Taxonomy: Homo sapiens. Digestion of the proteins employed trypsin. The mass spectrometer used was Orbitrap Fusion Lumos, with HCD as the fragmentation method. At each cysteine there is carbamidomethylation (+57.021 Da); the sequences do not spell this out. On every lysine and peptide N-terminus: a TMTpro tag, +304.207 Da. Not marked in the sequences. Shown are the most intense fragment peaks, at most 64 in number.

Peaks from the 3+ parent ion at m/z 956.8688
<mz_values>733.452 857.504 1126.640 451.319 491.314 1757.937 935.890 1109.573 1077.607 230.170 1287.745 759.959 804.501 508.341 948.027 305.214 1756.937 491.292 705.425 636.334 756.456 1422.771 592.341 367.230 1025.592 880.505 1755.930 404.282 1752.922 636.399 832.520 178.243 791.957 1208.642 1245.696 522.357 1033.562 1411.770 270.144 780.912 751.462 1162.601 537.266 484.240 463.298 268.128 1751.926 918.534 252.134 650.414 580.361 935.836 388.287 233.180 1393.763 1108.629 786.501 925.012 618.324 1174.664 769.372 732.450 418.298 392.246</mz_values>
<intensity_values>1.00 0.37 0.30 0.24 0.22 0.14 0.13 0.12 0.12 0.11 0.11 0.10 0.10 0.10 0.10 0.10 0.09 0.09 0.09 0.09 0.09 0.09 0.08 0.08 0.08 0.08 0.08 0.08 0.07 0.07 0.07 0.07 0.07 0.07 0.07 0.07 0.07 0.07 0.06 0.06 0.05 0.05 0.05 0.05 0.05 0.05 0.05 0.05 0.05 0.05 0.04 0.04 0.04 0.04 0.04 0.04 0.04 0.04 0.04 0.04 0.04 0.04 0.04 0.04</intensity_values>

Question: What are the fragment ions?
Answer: 451.319 is y1 +K, 508.341 is y2 +G, 636.399 is y4 +GA, 733.452 is y5 +P, 367.230 is y5(2+), 832.520 is y6 +V, 392.246 is b1 +S, 491.314 is b2 +V, 756.456 is b5 +PPA, 857.504 is b6 +T, 1025.592 is b8 +PA, 1126.640 is b9 +T, 1411.770 is b12 +PTS, 1108.629 is b9-18, 1393.763 is b12-18, 252.134 is internal PAT-18, 270.144 is internal PAT, 484.240 is internal PATVD, 305.214 is whole tag

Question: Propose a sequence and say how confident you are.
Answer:
* SVPPATPATPTSPATVDAAVPGAGK (prob. 99%)